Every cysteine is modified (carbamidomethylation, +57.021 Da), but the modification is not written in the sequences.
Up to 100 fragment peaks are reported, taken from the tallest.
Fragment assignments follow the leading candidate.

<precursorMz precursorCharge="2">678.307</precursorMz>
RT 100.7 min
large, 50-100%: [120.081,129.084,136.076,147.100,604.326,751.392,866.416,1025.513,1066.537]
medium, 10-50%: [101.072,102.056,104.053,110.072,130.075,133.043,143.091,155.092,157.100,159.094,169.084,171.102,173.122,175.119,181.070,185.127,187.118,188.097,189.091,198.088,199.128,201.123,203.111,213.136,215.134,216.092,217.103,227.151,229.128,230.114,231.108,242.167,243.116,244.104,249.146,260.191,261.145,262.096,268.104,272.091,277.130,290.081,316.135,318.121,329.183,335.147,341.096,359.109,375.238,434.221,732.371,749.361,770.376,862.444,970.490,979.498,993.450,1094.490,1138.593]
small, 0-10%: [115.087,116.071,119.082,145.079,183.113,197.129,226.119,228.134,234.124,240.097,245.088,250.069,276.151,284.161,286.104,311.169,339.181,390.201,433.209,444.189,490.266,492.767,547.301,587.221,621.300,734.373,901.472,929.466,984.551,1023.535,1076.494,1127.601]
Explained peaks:
102.056 a(1)+
120.081 immonium F
133.043 immonium C(cam)
175.119 y(1)+
290.081 b(2)+
318.121 y(2)-NH3+
335.147 y(2)+
433.209 internal LDFG
434.221 y(3)+
547.301 y(4)+
587.221 b(5)-H2O+
604.326 y(5)+
734.373 y(6)-NH3+
751.392 y(6)+
866.416 y(7)+
979.498 y(8)+
1066.537 y(9)+
Top candidate: ECSLDFGLVCR - almost certain
PTMs: only the fixed ones | Molecular formula: C56H90N16O19S2 | Matched intensity: 28% | Organism: Homo sapiens | Precursor neutral mass: 1354.599 Da | Specificity: one end was not made by the enzyme | Residues whose order the peaks leave open: E1-C2

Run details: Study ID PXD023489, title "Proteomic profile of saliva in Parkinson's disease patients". In terms of species, the sample is from Homo sapiens. Recorded for this sample: material: saliva. The protease used was trypsin. Acquisition was done on Q Exactive.